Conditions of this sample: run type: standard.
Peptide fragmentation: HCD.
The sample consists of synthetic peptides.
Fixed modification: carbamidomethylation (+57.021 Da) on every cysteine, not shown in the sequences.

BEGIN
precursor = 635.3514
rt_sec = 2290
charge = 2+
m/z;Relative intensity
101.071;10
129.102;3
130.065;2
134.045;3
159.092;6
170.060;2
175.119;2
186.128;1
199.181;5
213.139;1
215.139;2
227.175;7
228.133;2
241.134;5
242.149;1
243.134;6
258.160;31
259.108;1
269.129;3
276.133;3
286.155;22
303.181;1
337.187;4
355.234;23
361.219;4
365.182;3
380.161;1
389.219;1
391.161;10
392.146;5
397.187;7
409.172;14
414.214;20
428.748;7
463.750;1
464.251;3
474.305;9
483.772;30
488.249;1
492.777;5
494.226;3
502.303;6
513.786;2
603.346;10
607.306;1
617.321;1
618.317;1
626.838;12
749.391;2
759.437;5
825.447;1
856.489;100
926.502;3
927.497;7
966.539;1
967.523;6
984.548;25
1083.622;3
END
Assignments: 175.119 y1, 361.219 y3, 474.305 y4, 603.346 y5, 759.437 y7, 856.489 y8, 428.748 y8^2, 984.548 y9, 492.777 y9^2, 1083.622 y10, 286.155 b2, 414.214 b3, 966.539 y9-18, 967.523 y9-17, 483.772 y9-18^2, 397.187 b3-17, 258.160 a2, 626.838 prec-17^2, 215.139 internal-EL-28, 228.133 internal-VQ, 243.134 internal-EL, 101.071 imm(Q), 159.092 imm(W)
Matches:
1) WVQPGVELSVR | 99%
PTMs: none; Molecular formula: C58H92N16O16; Calculated mass: 1268.6877 Da; Bond coverage: 8 of 10; Observed mass: 1268.688 Da; Residues the ladder does not order: G5-V6, S9-V10